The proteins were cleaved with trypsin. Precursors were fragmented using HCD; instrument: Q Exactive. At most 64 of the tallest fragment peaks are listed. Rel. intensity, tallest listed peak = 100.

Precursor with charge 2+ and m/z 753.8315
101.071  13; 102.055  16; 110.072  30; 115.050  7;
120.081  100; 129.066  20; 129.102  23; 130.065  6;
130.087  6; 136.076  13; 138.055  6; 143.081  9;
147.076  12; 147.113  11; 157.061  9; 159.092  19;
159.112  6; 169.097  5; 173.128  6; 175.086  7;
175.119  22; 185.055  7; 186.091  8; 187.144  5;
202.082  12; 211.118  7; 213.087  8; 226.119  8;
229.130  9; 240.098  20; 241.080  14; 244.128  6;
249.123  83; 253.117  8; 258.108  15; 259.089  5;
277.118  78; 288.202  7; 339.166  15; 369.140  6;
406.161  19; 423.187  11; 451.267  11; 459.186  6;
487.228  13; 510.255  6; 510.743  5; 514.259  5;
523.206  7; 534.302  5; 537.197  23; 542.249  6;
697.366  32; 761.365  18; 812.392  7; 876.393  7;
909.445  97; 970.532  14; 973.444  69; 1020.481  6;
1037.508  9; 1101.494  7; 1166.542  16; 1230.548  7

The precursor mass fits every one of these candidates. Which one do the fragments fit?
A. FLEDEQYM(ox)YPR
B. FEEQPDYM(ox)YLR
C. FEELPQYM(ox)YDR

B.

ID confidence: very high, 99%
Ions assigned: 101.071 immonium Q, 102.055 immonium E, 120.081 immonium F, 136.076 immonium Y, 175.119 y1, 213.087 int PD, 226.119 int QP, 240.098 int EQ-H2O, 249.123 a2, 258.108 int EQ, 277.118 b2, 288.202 y2, 406.161 b3, 451.267 y3, 487.228 y7++, 534.302 y4-CH4SO, 542.249 y8-H2O++, 697.366 y5-CH4SO, 761.365 y5, 812.392 y6-CH4SO, 876.393 y6, 909.445 y7-CH4SO, 973.444 y7, 1037.508 y8-CH4SO, 1101.494 y8, 1166.542 y9-CH4SO, 1230.548 y9